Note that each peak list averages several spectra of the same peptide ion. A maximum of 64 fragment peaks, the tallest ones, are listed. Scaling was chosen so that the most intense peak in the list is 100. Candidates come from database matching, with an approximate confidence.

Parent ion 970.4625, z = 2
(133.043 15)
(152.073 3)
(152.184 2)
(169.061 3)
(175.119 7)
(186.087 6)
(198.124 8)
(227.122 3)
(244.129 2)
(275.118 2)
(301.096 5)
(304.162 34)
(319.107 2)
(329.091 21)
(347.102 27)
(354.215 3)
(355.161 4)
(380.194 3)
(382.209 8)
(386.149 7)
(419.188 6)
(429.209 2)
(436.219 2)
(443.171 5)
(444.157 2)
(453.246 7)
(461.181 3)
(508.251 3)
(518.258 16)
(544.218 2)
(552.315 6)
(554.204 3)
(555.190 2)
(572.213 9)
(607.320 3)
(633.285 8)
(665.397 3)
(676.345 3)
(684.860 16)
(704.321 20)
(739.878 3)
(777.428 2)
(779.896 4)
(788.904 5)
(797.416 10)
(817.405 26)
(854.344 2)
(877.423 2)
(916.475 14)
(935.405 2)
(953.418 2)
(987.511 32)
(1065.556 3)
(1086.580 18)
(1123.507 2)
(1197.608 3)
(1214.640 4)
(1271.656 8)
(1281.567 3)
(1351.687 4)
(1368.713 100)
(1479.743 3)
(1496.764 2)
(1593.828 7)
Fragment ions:
y1	175.119
y2	304.162
y3	419.188
y4	518.258
y5	633.285
y6	704.321
y7	817.405
y8	916.475
y9	987.511
y10	1086.580
y11	1214.640
y12	1271.656
y13	1368.713
y13 2+	684.860
y14	1496.764
y15	1593.828
y15 2+	797.416
y16 2+	877.423
b3	347.102
b4	444.157
b5	572.213
b8	854.344
b9	953.418
y11-NH3	1197.608
y13-NH3	1351.687
y13-NH3 2+	676.345
y14-NH3	1479.743
y14-H2O 2+	739.878
y15-NH3 2+	788.904
b2-H2O	169.061
b3-H2O	329.091
b5-H2O	554.204
b5-NH3	555.190
b9-H2O	935.405
a3	319.107
a5	544.218
int(GQ)	186.087
int(PQPG)	380.194
int(PGQV)	382.209
int(C[Carbamidomethyl]PQ)	386.149
int(GC[Carbamidomethyl]PQ)	443.171
int(PGQVA)	453.246
int(PQPGQ)	508.251
int(PGQVAV)	552.315
int(PQPGQV)	607.320
imm. C(cam)	133.043
Interpretation: EGC[Carbamidomethyl]PQPGQVAVIADVDER (secure)
Formula: C80H130N24O30S
Calculated mass: 1938.9105 Da
Matched intensity: 90%

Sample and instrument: Species of origin: Escherichia coli. Precursors were fragmented using HCD.